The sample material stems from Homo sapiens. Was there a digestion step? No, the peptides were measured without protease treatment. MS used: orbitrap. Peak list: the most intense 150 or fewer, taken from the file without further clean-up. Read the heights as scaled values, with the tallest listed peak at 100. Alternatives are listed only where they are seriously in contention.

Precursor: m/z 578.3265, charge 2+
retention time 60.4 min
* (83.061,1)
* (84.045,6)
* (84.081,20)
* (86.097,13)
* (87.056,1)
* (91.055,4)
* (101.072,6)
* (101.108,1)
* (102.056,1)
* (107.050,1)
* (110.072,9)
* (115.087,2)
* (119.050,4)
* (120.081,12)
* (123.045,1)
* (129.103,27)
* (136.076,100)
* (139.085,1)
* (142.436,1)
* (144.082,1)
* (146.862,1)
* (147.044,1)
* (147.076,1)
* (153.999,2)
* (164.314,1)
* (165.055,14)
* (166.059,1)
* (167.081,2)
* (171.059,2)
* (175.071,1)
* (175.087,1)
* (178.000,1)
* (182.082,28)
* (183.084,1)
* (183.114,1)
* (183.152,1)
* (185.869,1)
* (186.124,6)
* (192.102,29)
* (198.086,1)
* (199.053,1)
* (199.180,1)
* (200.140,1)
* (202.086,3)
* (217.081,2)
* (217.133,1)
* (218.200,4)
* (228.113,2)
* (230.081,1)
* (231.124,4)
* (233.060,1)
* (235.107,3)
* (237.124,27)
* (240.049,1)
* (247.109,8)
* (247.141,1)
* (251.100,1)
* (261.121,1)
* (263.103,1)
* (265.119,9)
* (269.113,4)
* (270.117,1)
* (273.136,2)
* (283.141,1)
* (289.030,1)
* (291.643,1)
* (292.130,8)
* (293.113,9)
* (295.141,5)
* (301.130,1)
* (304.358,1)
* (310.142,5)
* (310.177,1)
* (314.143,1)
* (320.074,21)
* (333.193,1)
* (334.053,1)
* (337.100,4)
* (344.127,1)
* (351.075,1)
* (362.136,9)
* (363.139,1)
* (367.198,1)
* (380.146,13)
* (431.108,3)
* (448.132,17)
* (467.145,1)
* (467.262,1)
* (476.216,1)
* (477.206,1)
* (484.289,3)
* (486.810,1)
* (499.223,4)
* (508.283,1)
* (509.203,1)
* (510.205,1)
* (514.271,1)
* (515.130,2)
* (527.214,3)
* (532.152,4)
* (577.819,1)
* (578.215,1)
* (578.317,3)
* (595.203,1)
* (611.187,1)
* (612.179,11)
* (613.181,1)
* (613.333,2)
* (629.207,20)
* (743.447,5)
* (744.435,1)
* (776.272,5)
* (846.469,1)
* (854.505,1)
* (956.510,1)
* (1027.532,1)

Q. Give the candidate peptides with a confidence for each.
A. KALETVFGKY (confidence 99%)

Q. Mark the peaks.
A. y1+ = 182.082 | y2+ = 310.177 | y3+ = 367.198 | y4+ = 514.271 | y5+ = 613.333 | y8+ = 956.510 | y9+ = 1027.532 | b2+ = 200.140 | b8+ = 846.469 | b2-NH3+ = 183.114 | a1+ = 101.108 | int. FGK = 333.193 | immonium E-H2O = 84.045 | immonium K-NH3 = 84.081 | immonium L/I = 86.097 | immonium E = 102.056 | immonium F = 120.081 | immonium Y = 136.076 | y1+ iso1 = 183.084

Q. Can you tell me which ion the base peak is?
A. The annotation at m/z 136.076 is immonium Y, which stands for the immonium ion of tyrosine.

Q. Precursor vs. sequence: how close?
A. The computed m/z is 578.3241; the error is therefore +4.2 ppm.

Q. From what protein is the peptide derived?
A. RNA binding motif protein, X-linked-like-1 (RBMXL1, Q96E39), residues 22 to 31.

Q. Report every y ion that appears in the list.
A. y1, y2, y3, y4, y5, y8 and y9.